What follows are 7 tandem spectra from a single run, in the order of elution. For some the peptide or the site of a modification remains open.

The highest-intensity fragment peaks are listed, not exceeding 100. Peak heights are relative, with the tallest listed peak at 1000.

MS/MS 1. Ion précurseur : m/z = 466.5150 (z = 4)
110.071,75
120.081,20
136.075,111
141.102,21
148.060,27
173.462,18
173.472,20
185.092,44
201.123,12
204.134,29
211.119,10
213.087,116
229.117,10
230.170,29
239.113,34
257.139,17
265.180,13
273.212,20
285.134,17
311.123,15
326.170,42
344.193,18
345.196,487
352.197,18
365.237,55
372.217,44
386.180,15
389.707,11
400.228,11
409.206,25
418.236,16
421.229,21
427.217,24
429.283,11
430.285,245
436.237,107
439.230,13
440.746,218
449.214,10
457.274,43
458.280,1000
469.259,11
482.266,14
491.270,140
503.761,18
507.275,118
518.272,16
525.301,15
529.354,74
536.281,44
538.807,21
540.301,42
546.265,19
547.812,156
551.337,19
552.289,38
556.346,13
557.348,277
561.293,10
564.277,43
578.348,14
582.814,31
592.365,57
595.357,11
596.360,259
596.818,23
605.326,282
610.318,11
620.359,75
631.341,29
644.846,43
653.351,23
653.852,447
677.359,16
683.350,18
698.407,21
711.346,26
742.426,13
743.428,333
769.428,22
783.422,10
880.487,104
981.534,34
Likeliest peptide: not identified
Precursor neutral mass: 1862.031 Da

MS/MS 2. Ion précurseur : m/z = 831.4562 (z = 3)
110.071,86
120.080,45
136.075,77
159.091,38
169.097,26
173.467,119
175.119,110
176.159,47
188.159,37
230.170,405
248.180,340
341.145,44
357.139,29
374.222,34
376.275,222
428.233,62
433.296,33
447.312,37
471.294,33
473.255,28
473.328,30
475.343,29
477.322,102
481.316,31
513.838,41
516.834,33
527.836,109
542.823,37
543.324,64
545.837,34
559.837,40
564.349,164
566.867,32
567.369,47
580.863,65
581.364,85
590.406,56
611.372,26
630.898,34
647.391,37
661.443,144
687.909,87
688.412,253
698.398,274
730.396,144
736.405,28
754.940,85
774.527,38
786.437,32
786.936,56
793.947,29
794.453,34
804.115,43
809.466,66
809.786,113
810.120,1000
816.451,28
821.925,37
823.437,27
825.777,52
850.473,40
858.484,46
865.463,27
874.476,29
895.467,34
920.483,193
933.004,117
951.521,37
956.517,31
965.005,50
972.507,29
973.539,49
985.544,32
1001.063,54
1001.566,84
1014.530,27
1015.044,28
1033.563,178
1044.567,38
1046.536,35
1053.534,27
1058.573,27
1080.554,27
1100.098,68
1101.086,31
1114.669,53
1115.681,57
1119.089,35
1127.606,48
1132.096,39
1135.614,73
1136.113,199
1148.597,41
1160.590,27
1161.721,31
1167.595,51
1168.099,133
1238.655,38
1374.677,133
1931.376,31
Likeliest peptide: no peptide assigned
Precursor neutral mass: 2491.347 Da

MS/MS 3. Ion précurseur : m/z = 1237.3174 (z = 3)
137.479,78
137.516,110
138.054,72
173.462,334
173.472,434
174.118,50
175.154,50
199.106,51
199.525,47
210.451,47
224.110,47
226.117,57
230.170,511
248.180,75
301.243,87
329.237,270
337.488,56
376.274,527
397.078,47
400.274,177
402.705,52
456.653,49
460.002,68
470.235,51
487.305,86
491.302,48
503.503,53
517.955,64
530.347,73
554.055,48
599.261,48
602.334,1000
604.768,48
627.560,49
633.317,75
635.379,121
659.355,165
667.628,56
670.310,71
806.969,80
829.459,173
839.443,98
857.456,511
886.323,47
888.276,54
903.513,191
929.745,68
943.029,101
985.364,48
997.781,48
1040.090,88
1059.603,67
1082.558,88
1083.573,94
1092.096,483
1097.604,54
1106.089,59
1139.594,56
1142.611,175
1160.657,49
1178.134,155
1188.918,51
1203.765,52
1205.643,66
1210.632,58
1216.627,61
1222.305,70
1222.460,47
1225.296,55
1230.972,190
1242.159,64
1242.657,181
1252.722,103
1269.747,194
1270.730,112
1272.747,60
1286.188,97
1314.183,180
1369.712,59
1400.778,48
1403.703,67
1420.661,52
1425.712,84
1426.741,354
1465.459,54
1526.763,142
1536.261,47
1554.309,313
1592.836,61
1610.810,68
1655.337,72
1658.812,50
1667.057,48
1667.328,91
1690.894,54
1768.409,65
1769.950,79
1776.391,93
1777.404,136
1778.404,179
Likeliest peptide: (+229.16)-VASDGPTPQGSGAATPGGSWSTQIPIRPALMDK(+229.16) with an M+1 precursor
Conf.: high, 99%
Lower-ranked matches: none
Protein: J domain-containing protein (CTHT_0047810, G0SAU4)
Protein positions: 164-196
Taxon: Chaetomium thermophilum
Precursor neutral mass: 3708.930 Da (M+1 peak)
Annotated peaks: y1 at 376.27; y2 at 491.30; y6 at 903.51; y7 at 1059.60; y9 at 1269.75; y9^2 at 635.38; y14^2 at 943.03; y18^2 at 1092.10; y19^2 at 1142.61; y20^2 at 1178.13; y22^2 at 1242.16; y24^2 at 1314.18; y26^2 at 1426.74; y29^2 at 1554.31; y31^2 at 1655.34; b1 at 329.24; b2 at 400.27; b3 at 487.31; b4 at 602.33; b5 at 659.36; b7 at 857.46; b9 at 1082.56; b10 at 1139.59; b14 at 1425.71; b15 at 1526.76; b27^2 at 1403.70; b32^2 at 1667.33; y9-NH3 at 1252.72; y18-NH3^2 at 1083.57; y25-NH3^2 at 1369.71; b7-H2O at 839.44; b32-NH3^2 at 1658.81; a1 at 301.24; a7 at 829.46; parent-H2O^3 at 1230.97; PT internal at 199.11; PQ internal at 226.12; intact tag at 230.17; y22^2+i at 1242.66

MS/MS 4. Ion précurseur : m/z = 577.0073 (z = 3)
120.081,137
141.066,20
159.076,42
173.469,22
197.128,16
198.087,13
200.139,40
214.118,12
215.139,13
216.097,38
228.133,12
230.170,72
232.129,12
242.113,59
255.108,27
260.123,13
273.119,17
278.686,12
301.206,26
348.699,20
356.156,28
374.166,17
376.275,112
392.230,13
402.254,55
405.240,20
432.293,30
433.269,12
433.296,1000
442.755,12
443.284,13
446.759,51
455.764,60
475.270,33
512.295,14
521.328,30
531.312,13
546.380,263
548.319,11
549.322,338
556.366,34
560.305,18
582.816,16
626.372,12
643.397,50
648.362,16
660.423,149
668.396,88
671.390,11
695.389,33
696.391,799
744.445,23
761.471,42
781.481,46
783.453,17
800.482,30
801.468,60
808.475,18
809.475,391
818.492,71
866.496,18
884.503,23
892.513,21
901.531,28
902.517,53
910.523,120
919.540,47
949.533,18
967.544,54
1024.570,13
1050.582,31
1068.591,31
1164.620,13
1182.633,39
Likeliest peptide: (+229.16)-ATFFITGTNIGK(+229.16) with an M+1 precursor
Conf.: high, 99%
Lower-ranked matches: none
Protein: Deacetylase-like protein (CTHT_0024250, G0S5B8)
Protein positions: 178-189
Taxon: Chaetomium thermophilum
Precursor neutral mass: 1728.000 Da (M+1 peak)
Annotated peaks: y1 at 376.28; y2 at 433.30; y3 at 546.38; y4 at 660.42; y5 at 761.47; y6 at 818.49; y7 at 919.54; b1 at 301.21; b2 at 402.25; b3 at 549.32; b4 at 696.39; b5 at 809.48; b6 at 910.52; b7 at 967.54; b8 at 1068.59; b9 at 1182.63; y4-NH3 at 643.40; y5-NH3 at 744.45; y6-H2O at 800.48; y6-NH3 at 801.47; y7-H2O at 901.53; y7-NH3 at 902.52; b3-H2O at 531.31; b6-H2O at 892.51; b7-H2O at 949.53; b8-H2O at 1050.58; b9-H2O at 1164.62; a3 at 521.33; a4 at 668.40; a5 at 781.48; TG-H2O internal at 141.07; TG internal at 159.08; IT-H2O internal at 197.13; TN-H2O internal at 198.09; NI-CO internal at 200.14; IT internal at 215.14; TN internal at 216.10; NI internal at 228.13; TGT-H2O internal at 242.11; GTN-H2O internal at 255.11; TGT internal at 260.12; GTN internal at 273.12; TGTN internal at 374.17; imm(F) at 120.08; intact tag at 230.17

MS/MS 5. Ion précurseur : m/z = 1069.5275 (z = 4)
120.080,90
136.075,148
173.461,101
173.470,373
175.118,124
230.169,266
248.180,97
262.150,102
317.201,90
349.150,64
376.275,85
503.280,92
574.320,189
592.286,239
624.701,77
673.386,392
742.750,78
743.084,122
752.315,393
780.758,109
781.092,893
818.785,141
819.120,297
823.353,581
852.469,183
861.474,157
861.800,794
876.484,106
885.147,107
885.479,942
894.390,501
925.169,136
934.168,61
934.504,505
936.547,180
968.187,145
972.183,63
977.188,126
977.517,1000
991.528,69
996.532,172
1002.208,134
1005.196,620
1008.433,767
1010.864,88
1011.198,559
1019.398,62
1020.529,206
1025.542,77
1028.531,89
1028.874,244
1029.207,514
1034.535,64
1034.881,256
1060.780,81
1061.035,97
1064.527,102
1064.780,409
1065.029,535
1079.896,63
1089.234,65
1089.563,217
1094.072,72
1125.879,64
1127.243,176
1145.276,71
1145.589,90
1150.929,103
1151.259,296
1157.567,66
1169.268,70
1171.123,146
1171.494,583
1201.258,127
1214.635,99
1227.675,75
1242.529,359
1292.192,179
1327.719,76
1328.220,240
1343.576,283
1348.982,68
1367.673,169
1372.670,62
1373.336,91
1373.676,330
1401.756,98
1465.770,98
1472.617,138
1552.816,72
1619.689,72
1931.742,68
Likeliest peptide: (+229.16)-SWAVPEEEK(+229.16)K(+229.16)PAGEDLEAFETAYNAAC(+57.02)GC(+57.02)ISR with an M+2 precursor
Conf.: fairly high, 90%
Lower-ranked matches: none
Protein: Signal recognition particle subunit SRP72 (CTHT_0028810, G0S7U1)
Protein positions: 168-199
Taxon: Chaetomium thermophilum
Precursor neutral mass: 4274.081 Da (M+2 peak)
Annotated peaks: y1 at 175.12; y2 at 262.15; y5 at 592.29; y6 at 752.32; y7 at 823.35; y8 at 894.39; y9 at 1008.43; y10 at 1171.49; y11 at 1242.53; y12 at 1343.58; y13 at 1472.62; y14 at 1619.69; b1 at 317.20; b2 at 503.28; b3 at 574.32; b4 at 673.39; b7 at 1028.53; b8 at 1157.57; b10^2 at 936.55; b10^3 at 624.70; b14^3 at 742.75; b15^2 at 1171.12; b15^3 at 781.09; b16^2 at 1227.68; b16^3 at 818.79; b17^2 at 1292.19; b17^3 at 861.80; b18^2 at 1327.72; b18^3 at 885.48; b19^3 at 934.50; b20^2 at 1465.77; b20^3 at 977.52; b21^3 at 1011.20; b22^3 at 1034.88; b23^3 at 1089.23; b24^3 at 1127.24; b25^3 at 1150.93; parent-H2O^4 at 1064.53; parent-NH3^4 at 1064.78; AYN internal at 349.15; imm(F) at 120.08; imm(Y) at 136.08; intact tag at 230.17; b14^3+i at 743.08; b16^3+i at 819.12; parent-NH3^4+i at 1065.03; b23^3+i at 1089.56; b25^3+i at 1151.26; b18^2+i at 1328.22

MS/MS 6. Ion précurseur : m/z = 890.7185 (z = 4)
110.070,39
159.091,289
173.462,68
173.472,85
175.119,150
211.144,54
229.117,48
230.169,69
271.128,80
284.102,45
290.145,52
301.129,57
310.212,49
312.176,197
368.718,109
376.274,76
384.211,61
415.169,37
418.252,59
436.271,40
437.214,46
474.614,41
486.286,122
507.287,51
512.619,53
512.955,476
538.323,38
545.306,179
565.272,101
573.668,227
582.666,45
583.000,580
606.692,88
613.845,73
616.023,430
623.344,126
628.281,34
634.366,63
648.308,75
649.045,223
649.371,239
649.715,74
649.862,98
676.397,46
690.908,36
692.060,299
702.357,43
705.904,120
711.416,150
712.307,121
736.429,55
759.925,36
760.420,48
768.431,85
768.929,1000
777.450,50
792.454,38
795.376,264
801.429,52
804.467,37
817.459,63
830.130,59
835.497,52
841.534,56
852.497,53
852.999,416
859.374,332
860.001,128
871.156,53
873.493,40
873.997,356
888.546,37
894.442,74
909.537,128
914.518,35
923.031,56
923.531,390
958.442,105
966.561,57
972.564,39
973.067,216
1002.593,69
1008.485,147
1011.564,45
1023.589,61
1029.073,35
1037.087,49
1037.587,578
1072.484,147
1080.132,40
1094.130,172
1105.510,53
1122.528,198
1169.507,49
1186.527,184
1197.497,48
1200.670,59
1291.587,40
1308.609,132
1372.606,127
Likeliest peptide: (+229.16)-NAAHLVNK(+229.16)DDPLVVEIWNNVFM(+15.99)QFDR with an M+1 precursor
Conf.: high, 99%
Lower-ranked matches: none
Protein: Alanine--tRNA ligase (ALA1, G0SF58)
Protein positions: 346-371
Taxon: Chaetomium thermophilum
Precursor neutral mass: 3558.845 Da (M+1 peak)
Annotated peaks: y1 at 175.12; y2 at 290.15; y3 at 437.21; y4 at 565.27; y5 at 712.31; y6 at 859.37; y7 at 958.44; y8 at 1072.48; y9 at 1186.53; y10 at 1372.61; b3 at 486.29; b4 at 623.34; b4^2 at 312.18; b5 at 736.43; b5^2 at 368.72; b6 at 835.50; b6^2 at 418.25; b8^3 at 436.27; b9^2 at 711.42; b9^3 at 474.61; b10^2 at 768.93; b10^3 at 512.96; b11^2 at 817.46; b11^3 at 545.31; b12^2 at 874.00; b12^3 at 583.00; b13^2 at 923.53; b13^3 at 616.02; b14^2 at 973.07; b14^3 at 649.05; b15^2 at 1037.59; b15^3 at 692.06; b16^2 at 1094.13; y5-CH4SO at 648.31; y6-CH4SO at 795.38; y7-CH4SO at 894.44; y8-CH4SO at 1008.49; y9-CH4SO at 1122.53; y9-NH3 at 1169.51; y10-CH4SO at 1308.61; b10-H2O^2 at 759.93; b10-NH3^2 at 760.42; b13-H2O^2 at 914.52; b15-NH3^2 at 1029.07; PL internal at 211.14; VE internal at 229.12; WN internal at 301.13; PLV internal at 310.21; WNN internal at 415.17; PLVVE internal at 538.32; NK(+229.16)DD internal at 702.36; imm(H) at 110.07; imm(W) at 159.09; intact tag at 230.17

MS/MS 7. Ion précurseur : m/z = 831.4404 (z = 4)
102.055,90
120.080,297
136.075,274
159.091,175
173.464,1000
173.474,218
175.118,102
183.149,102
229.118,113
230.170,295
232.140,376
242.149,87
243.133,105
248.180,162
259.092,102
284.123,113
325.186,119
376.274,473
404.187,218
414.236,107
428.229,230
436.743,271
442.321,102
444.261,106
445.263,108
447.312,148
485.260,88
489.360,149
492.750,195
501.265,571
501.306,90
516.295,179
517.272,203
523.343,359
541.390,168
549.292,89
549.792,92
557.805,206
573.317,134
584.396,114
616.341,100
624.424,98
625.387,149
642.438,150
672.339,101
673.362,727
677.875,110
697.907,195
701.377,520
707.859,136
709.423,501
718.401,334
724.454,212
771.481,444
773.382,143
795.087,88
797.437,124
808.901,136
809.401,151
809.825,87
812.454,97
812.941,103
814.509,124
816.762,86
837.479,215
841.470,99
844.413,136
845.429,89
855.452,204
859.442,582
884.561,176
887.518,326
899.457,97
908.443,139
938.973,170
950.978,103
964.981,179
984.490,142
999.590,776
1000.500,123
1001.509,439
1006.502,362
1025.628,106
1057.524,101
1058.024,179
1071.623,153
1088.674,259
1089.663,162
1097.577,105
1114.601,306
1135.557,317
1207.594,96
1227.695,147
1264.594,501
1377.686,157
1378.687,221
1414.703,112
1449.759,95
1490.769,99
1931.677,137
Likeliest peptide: (+229.16)-VLVTEIDPINALQAAMAGYEVTTM(+57.02)EK(+229.16)
Conf.: very low, 20%
Lower-ranked matches: (+229.16)-VLVTEIDPINALQAAMAGYEVTTME(+57.02)K(+229.16) - very low, 10%; (+229.16)-VLVTEIDPINALQAAMAGYE(+57.02)VTTMEK(+229.16) - very low, 5%; another sequence or form - medium, 65%
Same sequence; the site is what is uncertain.
Precursor neutral mass: 3321.732 Da
Annotated peaks, taking the likeliest candidate: y1 at 376.27; y9^2 at 672.34; y10 at 1414.70; y10^2 at 707.86; y11^2 at 773.38; y12^2 at 808.90; y13^2 at 844.41; y14^2 at 908.44; y15^2 at 964.98; y16^2 at 1000.50; y17^2 at 1057.52; b2 at 442.32; b3 at 541.39; b4 at 642.44; b5 at 771.48; b6 at 884.56; b7 at 999.59; b4-H2O at 624.42; imm(E) at 102.06; imm(Y) at 136.08; intact tag at 230.17; y12^2+i at 809.40; y17^2+i at 1058.02

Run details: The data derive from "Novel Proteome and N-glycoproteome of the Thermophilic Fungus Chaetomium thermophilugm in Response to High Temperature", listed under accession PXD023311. Sampled organism(s): Thermochaetoides thermophila. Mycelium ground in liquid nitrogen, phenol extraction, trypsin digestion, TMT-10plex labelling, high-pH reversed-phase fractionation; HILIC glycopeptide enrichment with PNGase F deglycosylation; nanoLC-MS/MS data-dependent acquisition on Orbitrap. The proteins had been digested by trypsin. Tandem mass spectra were obtained on Q Exactive Plus by means of HCD fragmentation.